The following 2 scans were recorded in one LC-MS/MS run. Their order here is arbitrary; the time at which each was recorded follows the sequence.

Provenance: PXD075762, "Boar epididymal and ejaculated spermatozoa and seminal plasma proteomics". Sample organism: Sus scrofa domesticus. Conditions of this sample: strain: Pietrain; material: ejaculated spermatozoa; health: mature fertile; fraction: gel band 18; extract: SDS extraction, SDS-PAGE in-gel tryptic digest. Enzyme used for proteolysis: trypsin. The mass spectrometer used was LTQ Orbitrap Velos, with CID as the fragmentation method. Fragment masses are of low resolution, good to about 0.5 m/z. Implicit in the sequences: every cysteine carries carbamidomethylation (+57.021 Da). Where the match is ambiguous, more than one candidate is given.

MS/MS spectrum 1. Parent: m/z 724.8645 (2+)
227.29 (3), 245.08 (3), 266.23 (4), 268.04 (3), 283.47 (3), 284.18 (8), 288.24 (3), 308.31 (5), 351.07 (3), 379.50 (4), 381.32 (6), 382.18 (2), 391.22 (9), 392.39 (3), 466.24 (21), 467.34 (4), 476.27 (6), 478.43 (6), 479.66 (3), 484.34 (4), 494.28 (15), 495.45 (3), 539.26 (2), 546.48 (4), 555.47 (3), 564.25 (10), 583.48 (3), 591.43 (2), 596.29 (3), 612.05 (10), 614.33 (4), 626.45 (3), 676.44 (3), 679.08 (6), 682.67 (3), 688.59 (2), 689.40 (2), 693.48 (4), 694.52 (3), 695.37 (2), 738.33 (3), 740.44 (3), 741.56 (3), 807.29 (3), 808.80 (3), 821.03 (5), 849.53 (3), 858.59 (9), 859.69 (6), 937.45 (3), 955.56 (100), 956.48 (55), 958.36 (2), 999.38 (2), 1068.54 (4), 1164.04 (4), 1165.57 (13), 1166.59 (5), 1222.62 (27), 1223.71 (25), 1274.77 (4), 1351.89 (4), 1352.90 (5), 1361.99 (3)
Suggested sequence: PEGPLPFPYFER (firm)
Peak labels: b2 at 227.29, b3-H2O at 266.23, b3 at 284.18, b4 at 381.32, a5 at 466.24, b5-H2O at 476.27, y7²⁺ at 478.43, b5 at 494.28, b5 13C at 495.45, y9²⁺ at 583.48, b6 at 591.43, y4-H2O at 596.29, y10²⁺ at 612.05, y4 at 614.33, y11²⁺ at 676.44, y5-H2O at 693.48, b7 at 738.33, y6 at 858.59, y6 13C at 859.69, y7-H2O at 937.45, y7 at 955.56, y7 13C at 956.48, y8 at 1068.54, y9 at 1165.57, y9 13C at 1166.59, y10 at 1222.62, y10 13C at 1223.71, b11 at 1274.77
RT (min): 72.8

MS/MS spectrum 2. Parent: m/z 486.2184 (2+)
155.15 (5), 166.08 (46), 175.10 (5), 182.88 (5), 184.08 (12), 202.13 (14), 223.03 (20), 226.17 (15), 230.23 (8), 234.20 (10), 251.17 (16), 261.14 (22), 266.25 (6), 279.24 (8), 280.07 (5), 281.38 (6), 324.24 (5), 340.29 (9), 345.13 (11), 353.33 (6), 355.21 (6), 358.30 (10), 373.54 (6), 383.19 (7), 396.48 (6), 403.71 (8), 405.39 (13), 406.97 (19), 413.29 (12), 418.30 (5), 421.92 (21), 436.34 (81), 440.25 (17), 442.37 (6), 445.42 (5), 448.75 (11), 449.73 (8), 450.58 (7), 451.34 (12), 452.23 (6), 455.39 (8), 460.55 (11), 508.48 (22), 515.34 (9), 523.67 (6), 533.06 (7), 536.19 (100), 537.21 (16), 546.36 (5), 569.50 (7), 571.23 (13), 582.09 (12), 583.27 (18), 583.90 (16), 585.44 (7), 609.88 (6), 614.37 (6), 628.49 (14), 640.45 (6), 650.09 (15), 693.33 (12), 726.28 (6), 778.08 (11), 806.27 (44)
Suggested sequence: SYANPCIF (firm)
Peak labels: y1 at 166.08, a2 at 223.03, b2 at 251.17, y2-H2O at 261.14, y2 at 279.24, b4-H2O at 418.30, b4 at 436.34, b5-H2O at 515.34, b5 at 533.06, y4 at 536.19, y4 13C at 537.21, y5 at 650.09, b6 at 693.33, b7 at 806.27
RT (min): 62.5